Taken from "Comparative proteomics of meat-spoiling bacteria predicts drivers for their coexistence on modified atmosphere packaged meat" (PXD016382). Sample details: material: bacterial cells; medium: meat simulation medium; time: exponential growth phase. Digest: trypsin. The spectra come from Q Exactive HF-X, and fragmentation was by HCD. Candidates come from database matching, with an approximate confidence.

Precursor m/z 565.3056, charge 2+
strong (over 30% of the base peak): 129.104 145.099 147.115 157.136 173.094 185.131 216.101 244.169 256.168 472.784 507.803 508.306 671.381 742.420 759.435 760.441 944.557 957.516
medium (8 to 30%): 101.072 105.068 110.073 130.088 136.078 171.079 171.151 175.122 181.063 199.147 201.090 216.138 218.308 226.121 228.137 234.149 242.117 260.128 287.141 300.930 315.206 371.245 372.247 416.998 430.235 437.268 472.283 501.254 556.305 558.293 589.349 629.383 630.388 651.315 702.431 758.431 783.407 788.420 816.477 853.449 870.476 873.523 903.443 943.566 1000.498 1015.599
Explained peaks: y1 at 147.115, y2 at 244.169, y3 at 315.206, y4 at 430.235, y5 at 558.293, y6 at 671.381, y7 at 742.420, y8 at 870.476, y9 at 957.516, b2 at 173.094, b3 at 260.128, y1-18 at 129.104, y1-17 at 130.088, y8-17 at 853.449, b3-18 at 242.117, a2 at 145.099, precursor-18^2+ at 556.305, internal ASQ at 287.141, imm Q at 101.072
Proposed peptides:
#1 TASQALQDAPK 99%
Molecular formula: C47H80N14O18
Error: +16.9 ppm
Intensity explained: 44%
Bonds covered: 9 of 10
Neutral mass: 1128.597 Da